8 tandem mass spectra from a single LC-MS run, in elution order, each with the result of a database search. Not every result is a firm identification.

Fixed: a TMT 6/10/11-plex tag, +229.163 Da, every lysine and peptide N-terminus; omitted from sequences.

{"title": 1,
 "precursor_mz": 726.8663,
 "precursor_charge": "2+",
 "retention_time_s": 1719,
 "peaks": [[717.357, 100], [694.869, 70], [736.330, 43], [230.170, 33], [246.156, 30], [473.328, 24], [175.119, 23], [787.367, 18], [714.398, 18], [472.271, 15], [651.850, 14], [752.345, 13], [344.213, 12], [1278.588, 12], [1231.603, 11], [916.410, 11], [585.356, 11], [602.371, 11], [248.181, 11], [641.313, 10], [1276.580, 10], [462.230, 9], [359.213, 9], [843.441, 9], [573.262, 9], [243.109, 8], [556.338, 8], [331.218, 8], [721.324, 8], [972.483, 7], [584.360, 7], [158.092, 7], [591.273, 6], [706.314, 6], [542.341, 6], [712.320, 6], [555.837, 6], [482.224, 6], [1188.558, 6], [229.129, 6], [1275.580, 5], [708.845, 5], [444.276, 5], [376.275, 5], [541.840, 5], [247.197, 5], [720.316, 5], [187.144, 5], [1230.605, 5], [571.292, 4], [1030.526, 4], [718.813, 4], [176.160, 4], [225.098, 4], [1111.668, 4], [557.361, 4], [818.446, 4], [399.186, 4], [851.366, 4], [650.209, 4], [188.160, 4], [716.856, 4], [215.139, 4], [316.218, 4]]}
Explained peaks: 376.275 y1, 473.328 y2, 602.371 y3, 818.446 y5, 359.213 b1, 851.366 b5, 584.360 y3-H2O, 1030.526 y7-CH4SO, 571.292 b3-CH4SO, 787.367 b5-CH4SO, 916.410 b6-CH4SO, 331.218 a1, 694.869 p-CH4SO²⁺, 230.170 cleaved tag
Likeliest peptide: EM[Oxidation]ETDEPK (prob. 99%)
Error: -2.7 ppm
Cleavages seen: 5 of 7

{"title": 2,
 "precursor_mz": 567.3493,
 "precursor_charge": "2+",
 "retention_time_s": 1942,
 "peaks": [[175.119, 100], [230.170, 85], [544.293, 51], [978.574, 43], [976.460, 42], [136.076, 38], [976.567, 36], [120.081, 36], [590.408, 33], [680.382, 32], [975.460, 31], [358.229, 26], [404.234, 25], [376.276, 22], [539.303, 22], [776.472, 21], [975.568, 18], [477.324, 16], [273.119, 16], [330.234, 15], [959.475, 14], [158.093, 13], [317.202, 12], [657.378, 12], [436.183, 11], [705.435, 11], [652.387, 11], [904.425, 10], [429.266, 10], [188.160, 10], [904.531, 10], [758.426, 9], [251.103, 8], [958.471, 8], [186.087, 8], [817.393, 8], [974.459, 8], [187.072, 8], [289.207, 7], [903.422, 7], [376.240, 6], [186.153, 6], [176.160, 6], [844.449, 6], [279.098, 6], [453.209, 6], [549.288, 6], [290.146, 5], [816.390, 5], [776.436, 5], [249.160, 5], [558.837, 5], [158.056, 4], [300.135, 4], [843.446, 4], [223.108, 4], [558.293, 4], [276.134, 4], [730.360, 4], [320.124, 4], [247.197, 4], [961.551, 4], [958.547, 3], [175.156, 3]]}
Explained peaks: 376.276 y1, 705.435 y4, 776.472 y5, 358.229 b2, 429.266 b3, 758.426 b6, 330.234 a2, 558.837 p-NH3²⁺, 230.170 cleaved tag
Likeliest peptide: GAATVEK (prob. 85%)
Error: -1.5 ppm
Cleavages seen: 3 of 6

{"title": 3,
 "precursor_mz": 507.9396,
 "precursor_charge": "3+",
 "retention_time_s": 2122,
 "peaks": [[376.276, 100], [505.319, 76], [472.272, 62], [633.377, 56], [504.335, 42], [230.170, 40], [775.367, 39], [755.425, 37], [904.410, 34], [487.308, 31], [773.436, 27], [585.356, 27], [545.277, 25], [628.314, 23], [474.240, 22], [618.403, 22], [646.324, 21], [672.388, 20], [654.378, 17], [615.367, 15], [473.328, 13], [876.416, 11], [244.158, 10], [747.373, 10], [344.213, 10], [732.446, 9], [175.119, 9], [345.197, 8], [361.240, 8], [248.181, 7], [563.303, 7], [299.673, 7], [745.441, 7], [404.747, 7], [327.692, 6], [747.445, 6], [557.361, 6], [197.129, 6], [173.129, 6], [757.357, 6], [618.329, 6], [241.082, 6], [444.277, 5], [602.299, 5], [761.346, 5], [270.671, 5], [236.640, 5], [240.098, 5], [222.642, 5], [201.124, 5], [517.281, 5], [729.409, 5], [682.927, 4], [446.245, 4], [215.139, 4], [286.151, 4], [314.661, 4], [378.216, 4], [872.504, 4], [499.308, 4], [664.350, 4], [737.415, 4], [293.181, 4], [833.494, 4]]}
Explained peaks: 376.276 y1, 505.319 y2, 618.403 y3, 747.445 y4, 345.197 b1, 474.240 b2, 545.277 b3, 646.324 b4, 775.367 b5, 904.410 b6, 487.308 y2-H2O, 244.158 y2-H2O²⁺, 628.314 b4-H2O, 757.357 b5-H2O, 446.245 a2, 517.281 a3, 618.329 a4, 747.373 a5, 876.416 a6, 230.170 cleaved tag
Likeliest peptide: DEATEEIEK (prob. 99%)
Error: -0.4 ppm
Cleavages seen: 8 of 8

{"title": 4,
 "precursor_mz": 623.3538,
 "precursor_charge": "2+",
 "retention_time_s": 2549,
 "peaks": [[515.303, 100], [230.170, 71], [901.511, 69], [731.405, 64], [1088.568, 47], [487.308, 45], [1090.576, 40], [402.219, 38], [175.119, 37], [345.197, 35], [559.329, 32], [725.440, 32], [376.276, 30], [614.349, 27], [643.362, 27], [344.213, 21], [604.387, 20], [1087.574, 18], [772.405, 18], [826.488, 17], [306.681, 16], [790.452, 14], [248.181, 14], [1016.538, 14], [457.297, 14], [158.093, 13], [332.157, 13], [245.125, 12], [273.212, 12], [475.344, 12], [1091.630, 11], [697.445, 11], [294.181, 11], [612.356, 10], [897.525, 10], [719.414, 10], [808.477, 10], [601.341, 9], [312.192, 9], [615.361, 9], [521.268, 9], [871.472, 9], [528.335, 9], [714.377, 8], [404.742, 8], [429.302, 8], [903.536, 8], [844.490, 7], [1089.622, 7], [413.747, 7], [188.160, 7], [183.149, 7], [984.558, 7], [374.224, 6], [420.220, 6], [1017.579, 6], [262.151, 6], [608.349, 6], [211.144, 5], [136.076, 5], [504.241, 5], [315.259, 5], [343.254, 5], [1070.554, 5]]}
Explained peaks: 175.119 y1, 262.151 y2, 420.220 y4, 521.268 y5, 731.405 y7, 844.490 y8, 901.511 y9, 345.197 b1, 402.219 b2, 515.303 b3, 612.356 b4, 725.440 b5, 826.488 b6, 897.525 b7, 984.558 b8, 158.093 y1-NH3, 245.125 y2-NH3, 332.157 y3-NH3, 504.241 y5-NH3, 714.377 y7-NH3, 413.747 y8-H2O²⁺, 808.477 b6-H2O, 374.224 a2, 487.308 a3, 697.445 a5, 614.349 p-H2O²⁺, 183.149 int. LP-CO, 211.144 int. LP, 294.181 int. PIT-H2O, 312.192 int. PIT, 230.170 cleaved tag
Likeliest peptide: DGLPITASSR (prob. 99%)
Error: +0.2 ppm
Cleavages seen: 9 of 9

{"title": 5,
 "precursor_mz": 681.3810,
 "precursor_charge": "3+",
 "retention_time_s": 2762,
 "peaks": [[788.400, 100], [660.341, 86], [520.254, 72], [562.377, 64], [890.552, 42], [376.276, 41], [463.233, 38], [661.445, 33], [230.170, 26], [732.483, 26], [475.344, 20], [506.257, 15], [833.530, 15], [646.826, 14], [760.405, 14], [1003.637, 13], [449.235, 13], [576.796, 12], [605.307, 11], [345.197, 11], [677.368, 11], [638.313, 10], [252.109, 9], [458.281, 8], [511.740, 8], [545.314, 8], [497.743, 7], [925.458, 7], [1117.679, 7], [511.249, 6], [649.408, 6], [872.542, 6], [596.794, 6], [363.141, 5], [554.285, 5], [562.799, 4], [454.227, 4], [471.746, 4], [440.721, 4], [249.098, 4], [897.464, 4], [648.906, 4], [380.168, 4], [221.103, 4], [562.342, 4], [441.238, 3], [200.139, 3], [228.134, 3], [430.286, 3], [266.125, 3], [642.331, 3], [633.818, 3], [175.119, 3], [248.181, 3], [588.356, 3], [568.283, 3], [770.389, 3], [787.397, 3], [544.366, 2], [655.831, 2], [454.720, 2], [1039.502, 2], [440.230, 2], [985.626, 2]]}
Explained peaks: 376.276 y1, 475.344 y2, 562.377 y3, 661.445 y4, 732.483 y5, 833.530 y6, 890.552 y7, 1003.637 y8, 1117.679 y9, 345.197 b1, 458.281 b2, 545.314 b3, 660.341 b4, 788.400 b5, 925.458 b6, 463.233 b6²⁺, 1039.502 b7, 520.254 b7²⁺, 576.796 b8²⁺, 605.307 b9²⁺, 655.831 b10²⁺, 544.366 y3-H2O, 872.542 y7-H2O, 985.626 y8-H2O, 642.331 b4-H2O, 770.389 b5-H2O, 454.227 b6-H2O²⁺, 454.720 b6-NH3²⁺, 511.249 b7-H2O²⁺, 511.740 b7-NH3²⁺, 568.283 b8-NH3²⁺, 596.794 b9-NH3²⁺, 646.826 b10-H2O²⁺, 430.286 a2, 760.405 a5, 897.464 a6, 200.139 int. NL-CO, 228.134 int. NL, 252.109 int. HN, 266.125 int. QH, 380.168 int. QHN, 230.170 cleaved tag
Likeliest peptide: DISDQHNLGTAVSVK (prob. 99%)
Error: +0.1 ppm
Cleavages seen: 14 of 14

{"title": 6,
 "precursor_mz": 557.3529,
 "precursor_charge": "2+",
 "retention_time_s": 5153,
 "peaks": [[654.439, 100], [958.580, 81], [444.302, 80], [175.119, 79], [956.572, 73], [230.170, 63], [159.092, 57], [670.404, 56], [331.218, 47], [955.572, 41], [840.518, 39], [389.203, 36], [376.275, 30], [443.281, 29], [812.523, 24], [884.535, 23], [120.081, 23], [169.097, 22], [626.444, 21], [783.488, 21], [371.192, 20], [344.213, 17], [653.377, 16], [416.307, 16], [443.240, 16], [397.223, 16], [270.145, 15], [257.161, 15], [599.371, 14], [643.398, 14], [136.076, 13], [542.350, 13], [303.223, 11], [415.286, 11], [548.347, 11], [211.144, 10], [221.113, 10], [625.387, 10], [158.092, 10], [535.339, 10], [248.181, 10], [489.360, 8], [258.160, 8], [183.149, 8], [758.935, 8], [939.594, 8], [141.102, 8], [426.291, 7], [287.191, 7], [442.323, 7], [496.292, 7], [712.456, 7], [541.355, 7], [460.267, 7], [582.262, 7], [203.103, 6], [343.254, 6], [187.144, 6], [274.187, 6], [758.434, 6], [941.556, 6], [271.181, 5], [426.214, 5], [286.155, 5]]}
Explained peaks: 175.119 y1, 274.187 y2, 460.267 y3, 670.404 y5, 783.488 y6, 331.218 b1, 444.302 b2, 541.355 b3, 654.439 b4, 840.518 b5, 939.594 b6, 158.092 y1-NH3, 257.161 y2-NH3, 443.240 y3-NH3, 653.377 y5-NH3, 426.291 b2-H2O, 303.223 a1, 416.307 a2, 626.444 a4, 812.523 a5, 548.347 p-H2O²⁺, 183.149 int. LP-CO, 211.144 int. LP, 258.160 int. WV-CO, 286.155 int. WV, 397.223 int. PIW, 496.292 int. PIWV, 159.092 imm(W), 230.170 cleaved tag
Likeliest peptide: TLPIWVR (prob. 50%); else TIPLWVR (prob. 50%)

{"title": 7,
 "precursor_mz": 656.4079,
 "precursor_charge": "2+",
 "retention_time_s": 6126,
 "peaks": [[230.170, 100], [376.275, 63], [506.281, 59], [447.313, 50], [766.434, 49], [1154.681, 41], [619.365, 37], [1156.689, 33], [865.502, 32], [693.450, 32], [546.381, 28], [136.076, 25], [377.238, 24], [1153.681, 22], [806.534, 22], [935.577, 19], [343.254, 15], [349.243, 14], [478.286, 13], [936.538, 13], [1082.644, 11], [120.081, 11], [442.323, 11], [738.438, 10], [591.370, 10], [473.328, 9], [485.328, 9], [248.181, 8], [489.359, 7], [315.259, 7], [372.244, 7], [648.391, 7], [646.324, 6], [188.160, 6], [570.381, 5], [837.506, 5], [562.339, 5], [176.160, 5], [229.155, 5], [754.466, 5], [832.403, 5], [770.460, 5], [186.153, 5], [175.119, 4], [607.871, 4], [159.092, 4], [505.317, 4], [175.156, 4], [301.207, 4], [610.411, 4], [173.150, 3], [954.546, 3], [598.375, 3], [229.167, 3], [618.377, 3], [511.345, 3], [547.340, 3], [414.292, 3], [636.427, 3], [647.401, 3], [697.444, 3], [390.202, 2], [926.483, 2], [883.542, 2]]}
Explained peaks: 376.275 y1, 447.313 y2, 546.381 y3, 693.450 y4, 806.534 y5, 935.577 y6, 377.238 b1, 506.281 b2, 619.365 b3, 766.434 b4, 865.502 b5, 936.538 b6, 349.243 a1, 478.286 a2, 591.370 a3, 738.438 a4, 837.506 a5, 647.401 p-H2O²⁺, 390.202 int. ELF, 120.081 imm(F), 230.170 cleaved tag
Likeliest peptide: FELFVAK (prob. 99%)
Error: +0.6 ppm
Cleavages seen: 6 of 6

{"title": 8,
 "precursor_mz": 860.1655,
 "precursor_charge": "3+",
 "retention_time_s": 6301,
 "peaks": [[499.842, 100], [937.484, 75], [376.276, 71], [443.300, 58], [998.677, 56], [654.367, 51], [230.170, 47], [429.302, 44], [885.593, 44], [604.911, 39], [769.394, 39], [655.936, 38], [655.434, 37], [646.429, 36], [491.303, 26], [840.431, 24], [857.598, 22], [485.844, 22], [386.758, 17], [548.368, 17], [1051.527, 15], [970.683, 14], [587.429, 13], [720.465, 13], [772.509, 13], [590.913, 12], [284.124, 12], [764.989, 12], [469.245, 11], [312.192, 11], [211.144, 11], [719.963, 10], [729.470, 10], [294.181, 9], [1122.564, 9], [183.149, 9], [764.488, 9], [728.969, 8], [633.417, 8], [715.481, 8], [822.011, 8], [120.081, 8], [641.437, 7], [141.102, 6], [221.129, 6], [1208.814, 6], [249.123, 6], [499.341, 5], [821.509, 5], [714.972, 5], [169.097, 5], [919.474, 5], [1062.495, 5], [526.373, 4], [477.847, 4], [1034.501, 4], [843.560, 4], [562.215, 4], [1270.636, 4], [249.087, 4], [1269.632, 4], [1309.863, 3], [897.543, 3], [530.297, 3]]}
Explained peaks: 376.276 y1, 491.303 y2, 654.367 y3, 769.394 y4, 840.431 y5, 937.484 y6, 469.245 y6²⁺, 1051.527 y7, 1122.564 y8, 1269.632 y9, 587.429 b1, 715.481 b2, 772.509 b3, 386.758 b3²⁺, 885.593 b4, 443.300 b4²⁺, 998.677 b5, 499.842 b5²⁺, 548.368 b6²⁺, 1208.814 b7, 604.911 b7²⁺, 1309.863 b8, 655.434 b8²⁺, 728.969 b9²⁺, 764.488 b10²⁺, 821.509 b11²⁺, 919.474 y6-H2O, 1034.501 y7-NH3, 646.429 b8-H2O²⁺, 719.963 b9-H2O²⁺, 857.598 a4, 970.683 a5, 141.102 int. PA-CO, 169.097 int. PA, 183.149 int. LP-CO, 211.144 int. LP, 221.129 int. TF-CO, 249.123 int. TF, 284.124 int. PAD, 294.181 int. PLT-H2O, 312.192 int. PLT, 530.297 int. PLTFA, 562.215 int. PADYD, 120.081 imm(F), 230.170 cleaved tag, 655.936 b8²⁺ isotope, 720.465 b9-H2O²⁺ isotope, 729.470 b9²⁺ isotope, 764.989 b10²⁺ isotope, 822.011 b11²⁺ isotope, 1270.636 y9 isotope
Likeliest peptide: KQGLLPLTFANPADYDK (prob. 99%)
Error: -1.1 ppm
Cleavages seen: 16 of 16

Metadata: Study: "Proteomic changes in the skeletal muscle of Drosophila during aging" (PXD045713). organism=Drosophila melanogaster. Conditions of this sample: run type: fraction series; strain: w1118; material: thorax (skeletal muscle), male; mixed conditions: age 1 week and 8 weeks; fraction: 14. Protease: trypsin. Tandem mass spectra were obtained on Orbitrap Fusion by means of HCD fragmentation.